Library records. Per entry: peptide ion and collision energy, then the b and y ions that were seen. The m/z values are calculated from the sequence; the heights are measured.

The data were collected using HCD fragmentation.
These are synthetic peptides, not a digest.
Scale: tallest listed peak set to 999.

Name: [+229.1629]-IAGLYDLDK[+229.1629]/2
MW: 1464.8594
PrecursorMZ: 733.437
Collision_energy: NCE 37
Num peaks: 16
343.25 599 b1
376.28 999 y1
414.29 380 b2
471.31 380 b3
491.30 210 y2
584.40 340 b4
604.39 450 y3
719.41 170 y4
747.46 130 b5
862.49 460 b6
882.48 210 y5
975.57 60 b7
995.56 60 y6
1052.58 190 y7
1090.60 270 b8
1123.62 330 y8

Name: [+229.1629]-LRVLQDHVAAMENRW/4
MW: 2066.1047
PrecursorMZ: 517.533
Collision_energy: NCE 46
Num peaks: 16
205.10 10 y1
250.18 40 b2^2+
299.72 10 b3^2+
343.25 20 b1
356.26 30 b4^2+
361.20 10 y2
364.56 30 b7^3+
420.29 80 b5^2+
475.24 70 y3
477.80 999 b6^2+
546.33 140 b7^2+
604.28 40 y4
735.32 30 y5
806.36 40 y6
877.40 40 y7
954.59 30 b6

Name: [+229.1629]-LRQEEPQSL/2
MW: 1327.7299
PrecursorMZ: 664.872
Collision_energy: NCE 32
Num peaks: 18
132.10 50 y1
219.13 220 y2
343.25 40 b1
347.19 40 y3
378.73 150 b4^2+
443.25 599 b5^2+
444.25 430 y4
491.78 280 b6^2+
499.36 50 b2
555.81 999 b7^2+
573.29 30 y5
599.32 579 b8^2+
627.41 20 b3
756.46 120 b4
885.50 370 b5
986.49 30 y8
1110.61 100 b7
1197.64 10 b8

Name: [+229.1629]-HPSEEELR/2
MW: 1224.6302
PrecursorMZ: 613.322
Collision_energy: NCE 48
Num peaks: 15
175.12 999 y1
288.20 879 y2
340.68 60 b4^2+
367.23 849 b1
405.20 60 b5^2+
417.25 180 y3
464.28 20 b2
546.29 170 y4
551.31 40 b3
675.33 50 y5
680.36 90 b4
762.36 70 y6
809.40 70 b5
859.42 400 y7
938.44 20 b6

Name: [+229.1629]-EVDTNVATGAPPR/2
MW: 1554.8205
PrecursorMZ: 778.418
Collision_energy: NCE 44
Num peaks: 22
175.12 366 y1
272.17 134 y2
359.21 804 b1
369.22 475 y3
440.26 110 y4
458.28 195 b2
497.28 134 y5
573.31 707 b3
598.33 73 y6
669.37 122 y7
674.36 256 b4
768.44 85 y8
788.40 999 b5
882.48 73 y9
887.47 268 b6
958.50 146 b7
983.53 414 y10
1059.55 37 b8
1098.55 146 y11
1116.57 85 b9
1187.61 24 b10
1197.62 110 y12

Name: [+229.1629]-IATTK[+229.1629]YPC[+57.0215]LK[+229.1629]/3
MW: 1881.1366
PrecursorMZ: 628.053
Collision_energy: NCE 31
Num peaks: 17
343.25 280 b1
373.73 140 y4^2+
376.28 260 y1
414.29 150 b2
487.33 260 b5^2+
489.36 140 y2
515.34 100 b3
568.86 999 b6^2+
633.89 110 y6^2+
649.39 80 y3
684.41 100 y7^2+
697.40 140 b8^2+
734.93 240 y8^2+
746.44 709 y4
770.45 849 y9^2+
909.51 150 y5
1136.71 80 b6

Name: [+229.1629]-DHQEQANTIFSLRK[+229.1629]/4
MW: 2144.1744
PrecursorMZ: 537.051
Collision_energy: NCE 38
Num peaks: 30
241.63 220 b2^2+
266.69 10 y2^2+
305.66 599 b3^2+
323.23 20 y3^2+
345.20 719 b1
366.75 70 y4^2+
370.18 400 b4^2+
376.28 260 y1
434.21 190 b5^2+
440.28 170 y5^2+
469.73 50 b6^2+
482.26 999 b2
496.83 160 y6^2+
526.75 30 b7^2+
547.35 240 y7^2+
577.28 20 b8^2+
604.37 460 y8^2+
610.31 130 b3
639.89 519 y9^2+
703.92 230 y10^2+
732.49 30 y4
739.36 110 b4
768.44 120 y11^2+
832.47 20 y12^2+
867.42 10 b5
879.56 70 y5
992.65 20 y6
1093.69 10 y7
1207.74 20 y8
1278.77 10 y9

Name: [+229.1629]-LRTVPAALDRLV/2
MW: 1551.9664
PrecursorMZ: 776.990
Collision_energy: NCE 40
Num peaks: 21
118.09 40 y1
231.17 140 y2
343.25 200 b1
387.27 999 y3
434.28 210 b6^2+
469.80 350 b7^2+
499.36 210 b2
502.30 50 y4
526.34 150 b8^2+
583.86 819 b9^2+
605.87 70 y11^2+
661.91 400 b10^2+
699.47 150 b4
718.45 110 b11^2+
854.51 340 y8
867.56 140 b6
938.60 250 b7
953.58 110 y9
1051.68 100 b8
1054.63 210 y10
1166.71 679 b9

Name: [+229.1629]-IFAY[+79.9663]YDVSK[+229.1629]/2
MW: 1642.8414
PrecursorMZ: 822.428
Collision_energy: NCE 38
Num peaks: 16
343.25 999 b1
376.28 490 y1
463.31 500 y2
490.32 529 b2
561.36 360 b3
562.38 739 y3
677.40 220 y4
804.39 200 b4
840.47 200 y5
967.45 70 b5
1082.48 360 b6
1083.50 230 y6
1154.53 140 y7
1181.55 70 b7
1268.58 30 b8
1301.60 200 y8

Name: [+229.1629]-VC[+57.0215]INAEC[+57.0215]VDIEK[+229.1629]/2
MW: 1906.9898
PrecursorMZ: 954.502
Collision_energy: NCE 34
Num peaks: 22
329.24 859 b1
376.28 969 y1
489.27 809 b2
505.32 490 y2
602.35 340 b3
618.40 999 y3
716.40 450 b4
733.43 330 y4
787.43 260 b5
832.50 140 y5
916.48 320 b6
992.53 240 y6
1076.51 140 b7
1121.57 140 y7
1175.58 90 b8
1192.61 150 y8
1290.60 390 b9
1306.65 190 y9
1403.69 80 b10
1419.74 50 y10
1532.73 60 b11
1579.77 100 y11

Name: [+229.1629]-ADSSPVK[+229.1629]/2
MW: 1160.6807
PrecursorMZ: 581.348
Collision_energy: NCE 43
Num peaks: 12
301.21 290 b1
376.28 759 y1
416.23 999 b2
475.34 60 y2
503.27 310 b3
572.40 599 y3
590.30 450 b4
659.43 180 y4
687.35 50 b5
746.46 420 y5
786.42 160 b6
861.49 130 y6

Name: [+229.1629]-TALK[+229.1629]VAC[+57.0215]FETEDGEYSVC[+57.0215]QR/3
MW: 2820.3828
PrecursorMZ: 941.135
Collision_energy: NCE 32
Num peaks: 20
175.12 430 y1
303.18 170 y2
331.22 240 b1
402.26 200 b2
436.80 360 b4^2+
463.21 330 y3
486.34 639 b5^2+
515.34 130 b3
521.85 749 b6^2+
601.87 609 b7^2+
649.31 160 y5
675.40 310 b8^2+
739.93 759 b9^2+
790.45 320 b10^2+
812.37 500 y6
912.48 999 b12^2+
998.44 959 y8
1005.52 280 b14^2+
1113.46 240 y9
1343.55 160 y11